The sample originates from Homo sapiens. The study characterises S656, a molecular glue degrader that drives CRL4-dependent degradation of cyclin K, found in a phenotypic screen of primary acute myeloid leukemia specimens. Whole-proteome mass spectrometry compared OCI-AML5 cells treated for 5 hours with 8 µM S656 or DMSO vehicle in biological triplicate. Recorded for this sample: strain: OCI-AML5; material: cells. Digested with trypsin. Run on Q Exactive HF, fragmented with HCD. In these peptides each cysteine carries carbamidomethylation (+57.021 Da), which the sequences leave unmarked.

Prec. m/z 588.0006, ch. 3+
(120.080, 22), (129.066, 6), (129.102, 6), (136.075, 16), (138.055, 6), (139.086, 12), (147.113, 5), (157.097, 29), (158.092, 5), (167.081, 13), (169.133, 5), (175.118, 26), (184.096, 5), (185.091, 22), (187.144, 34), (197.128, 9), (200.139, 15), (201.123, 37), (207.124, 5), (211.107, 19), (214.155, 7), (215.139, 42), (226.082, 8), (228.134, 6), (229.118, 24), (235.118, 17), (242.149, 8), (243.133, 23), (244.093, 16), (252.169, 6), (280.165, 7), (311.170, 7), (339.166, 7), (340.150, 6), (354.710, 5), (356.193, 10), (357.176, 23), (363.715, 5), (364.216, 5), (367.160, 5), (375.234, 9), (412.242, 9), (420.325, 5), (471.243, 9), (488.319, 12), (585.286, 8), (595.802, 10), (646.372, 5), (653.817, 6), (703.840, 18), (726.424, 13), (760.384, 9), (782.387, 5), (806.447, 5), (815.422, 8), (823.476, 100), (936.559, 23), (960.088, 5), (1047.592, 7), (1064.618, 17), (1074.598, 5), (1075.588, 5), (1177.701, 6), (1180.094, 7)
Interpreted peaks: 175.118 [y1] | 375.234 [y3] | 488.319 [y4] | 726.424 [y6] | 363.715 [y6++] | 823.476 [y7] | 412.242 [y7++] | 936.559 [y8] | 1064.618 [y9] | 1177.701 [y10] | 646.372 [y11++] | 229.118 [b2] | 471.243 [b4] | 585.286 [b5] | 158.092 [y1-NH3] | 354.710 [y6-H2O++] | 806.447 [y7-NH3] | 1047.592 [y9-NH3] | 211.107 [b2-H2O] | 201.123 [a2] | 187.144 [int TI-CO] | 197.128 [int TI-H2O] | 200.139 [int NI-CO] | 207.124 [int PH-CO] | 214.155 [int IQ-CO] | 215.139 [int TI] | 226.082 [int EN-H2O] | 228.134 [int NI] | 235.118 [int PH] | 242.149 [int IQ] | 243.133 [int IE] | 244.093 [int EN] | 339.166 [int IEN-H2O] | 356.193 [int NIQ] | 357.176 [int IEN]
Peptide call: [+26.0157]-TTIENIQLPHTLLSR
Confidence: 0.85
Alternatives: something unlisted (0.15)
Modified residues: an acetaldehyde adduct on the N-terminus
Precursor mass error: +0.8 ppm
Bonds covered: 10 of 14
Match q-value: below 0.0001
Protein: DNA replication licensing factor MCM4 (MCM4, P33991)
Stretches of unproven order: T1-T2, I3-E4, H10-T11, L13-S14